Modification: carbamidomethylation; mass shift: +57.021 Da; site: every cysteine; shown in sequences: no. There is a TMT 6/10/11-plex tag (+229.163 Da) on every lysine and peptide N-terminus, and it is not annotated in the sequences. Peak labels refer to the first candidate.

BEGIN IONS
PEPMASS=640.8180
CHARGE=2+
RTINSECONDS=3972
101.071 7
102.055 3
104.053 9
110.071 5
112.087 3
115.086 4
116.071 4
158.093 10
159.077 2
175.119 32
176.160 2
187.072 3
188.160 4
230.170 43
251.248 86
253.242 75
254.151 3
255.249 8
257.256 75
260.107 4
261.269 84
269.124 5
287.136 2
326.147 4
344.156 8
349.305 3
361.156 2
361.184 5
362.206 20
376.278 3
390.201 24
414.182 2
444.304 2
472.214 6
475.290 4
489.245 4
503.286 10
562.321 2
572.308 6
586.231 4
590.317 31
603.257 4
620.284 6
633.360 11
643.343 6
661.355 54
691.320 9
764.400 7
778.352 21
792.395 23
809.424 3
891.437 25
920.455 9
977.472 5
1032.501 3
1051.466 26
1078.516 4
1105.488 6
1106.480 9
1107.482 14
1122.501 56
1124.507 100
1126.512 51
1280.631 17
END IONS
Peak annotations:
- 175.119: y1
- 361.184: y3
- 489.245: y4
- 620.284: y5
- 691.320: y6
- 778.352: y7
- 891.437: y8
- 390.201: b1
- 503.286: b2
- 590.317: b3
- 661.355: b4
- 792.395: b5
- 920.455: b6
- 977.472: b7
- 158.093: y1-NH3
- 287.136: y2-NH3
- 344.156: y3-NH3
- 472.214: y4-NH3
- 603.257: y5-NH3
- 572.308: b3-H2O
- 643.343: b4-H2O
- 362.206: a1
- 475.290: a2
- 562.321: a3
- 633.360: a4
- 764.400: a5
- 1280.631: precursor
- 101.071: Q immonium
- 102.055: E immonium
- 104.053: M immonium
- 112.087: R-NH3 immonium
- 230.170: intact tag
Putative peptide: CLSAMQGER [confident]
PTMs: only the fixed ones; Molecular formula: C48[13C]4H90N15[15N]O17S2; Calculated monoisotopic mass: 1279.6216 Da; Mass error: -0.1 ppm; Intensity explained: 39%; Bond coverage: 8 of 8; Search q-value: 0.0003; Protein: 6-phosphogluconate dehydrogenase, decarboxylating (MGAL_10B021916, A0A8B6H4C2); Protein positions: 335-343; Order not shown by the fragments: none

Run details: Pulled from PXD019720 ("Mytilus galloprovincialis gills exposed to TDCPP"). The biological source of the sample is Mytilus galloprovincialis. The sample: run type: fraction series; material: gills; mixed conditions: control, solvent control (acetone) and TDCPP 10 µg/L at 7 and 28 days; extract: high pH reversed-phase peptide fraction; fraction: fraction 4. Protein cleavage by trypsin. Spectra were acquired on LTQ Orbitrap Elite.